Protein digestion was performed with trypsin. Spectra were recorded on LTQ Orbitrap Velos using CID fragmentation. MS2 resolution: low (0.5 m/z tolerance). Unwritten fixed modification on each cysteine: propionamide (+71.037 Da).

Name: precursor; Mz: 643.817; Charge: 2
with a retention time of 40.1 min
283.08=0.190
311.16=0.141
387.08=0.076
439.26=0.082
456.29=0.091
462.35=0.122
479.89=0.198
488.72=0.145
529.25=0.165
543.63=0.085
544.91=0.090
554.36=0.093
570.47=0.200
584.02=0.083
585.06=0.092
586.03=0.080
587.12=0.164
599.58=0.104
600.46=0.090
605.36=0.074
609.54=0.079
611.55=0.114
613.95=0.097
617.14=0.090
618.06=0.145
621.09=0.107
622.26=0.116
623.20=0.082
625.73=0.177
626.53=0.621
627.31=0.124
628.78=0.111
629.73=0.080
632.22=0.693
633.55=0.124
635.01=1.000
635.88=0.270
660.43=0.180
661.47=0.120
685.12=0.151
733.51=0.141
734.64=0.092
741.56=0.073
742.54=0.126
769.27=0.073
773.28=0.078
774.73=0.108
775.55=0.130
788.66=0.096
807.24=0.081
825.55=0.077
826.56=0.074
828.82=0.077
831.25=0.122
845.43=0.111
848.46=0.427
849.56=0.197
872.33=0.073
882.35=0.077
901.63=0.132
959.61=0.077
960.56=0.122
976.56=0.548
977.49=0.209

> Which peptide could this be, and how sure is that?
FYQDTGIDISK, secure

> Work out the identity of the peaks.
y4 462.35, y6 632.22, y7 733.51, y8 848.46, y9 976.56, y9++ 488.72, y10++ 570.47, b2 311.16, b3 439.26, b4 554.36, b7 825.55, y9-NH3 959.61, a2 283.08, precursor-H2O++ 635.01, y8 iso1 849.56, y9 iso1 977.49

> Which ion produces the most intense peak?
mz=635.01; ion=precursor-H2O++; description=the whole peptide after loss of water